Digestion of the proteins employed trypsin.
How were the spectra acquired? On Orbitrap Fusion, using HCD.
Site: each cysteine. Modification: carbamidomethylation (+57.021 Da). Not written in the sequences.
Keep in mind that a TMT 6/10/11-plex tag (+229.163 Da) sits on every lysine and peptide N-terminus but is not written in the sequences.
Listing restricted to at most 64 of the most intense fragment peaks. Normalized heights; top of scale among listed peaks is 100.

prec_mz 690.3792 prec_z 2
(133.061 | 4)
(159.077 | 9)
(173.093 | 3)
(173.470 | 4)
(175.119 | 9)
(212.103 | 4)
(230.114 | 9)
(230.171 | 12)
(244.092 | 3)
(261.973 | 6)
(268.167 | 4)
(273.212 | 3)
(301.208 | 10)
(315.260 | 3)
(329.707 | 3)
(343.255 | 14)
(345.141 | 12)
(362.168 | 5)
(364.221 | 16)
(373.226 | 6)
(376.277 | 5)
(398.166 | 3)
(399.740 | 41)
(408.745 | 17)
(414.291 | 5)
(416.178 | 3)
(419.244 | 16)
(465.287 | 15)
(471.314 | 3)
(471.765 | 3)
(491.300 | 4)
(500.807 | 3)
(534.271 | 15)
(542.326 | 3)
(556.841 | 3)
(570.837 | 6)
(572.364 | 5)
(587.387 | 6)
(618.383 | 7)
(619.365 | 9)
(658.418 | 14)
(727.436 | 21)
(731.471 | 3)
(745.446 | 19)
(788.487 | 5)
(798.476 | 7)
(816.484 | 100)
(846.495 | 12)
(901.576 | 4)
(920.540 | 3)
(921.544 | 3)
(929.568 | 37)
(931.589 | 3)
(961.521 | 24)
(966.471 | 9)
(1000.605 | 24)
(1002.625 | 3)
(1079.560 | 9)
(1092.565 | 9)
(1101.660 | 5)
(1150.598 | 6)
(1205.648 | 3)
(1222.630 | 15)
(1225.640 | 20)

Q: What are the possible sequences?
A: AIGFIDDMIR (prob. 99%)

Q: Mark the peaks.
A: [(175.12, "y1"), (230.17, "tag ion"), (273.21, "a1"), (301.21, "b1"), (414.29, "b2"), (419.24, "y3"), (471.31, "b3"), (534.27, "y4"), (618.38, "b4"), (731.47, "b5"), (846.50, "b6"), (961.52, "b7"), (966.47, "y8"), (1079.56, "y9"), (1092.57, "b8"), (1205.65, "b9")]

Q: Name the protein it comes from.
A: Uncharacterized protein (CHLRE_06g294950v5, A0A2K3DQI2), residues 307 to 316.

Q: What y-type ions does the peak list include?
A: y1, y3, y4, y8 and y9.

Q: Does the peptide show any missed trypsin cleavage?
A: Missed cleavages: none.

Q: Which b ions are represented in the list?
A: b1, b2, b3, b4, b5, b6, b7, b8 and b9.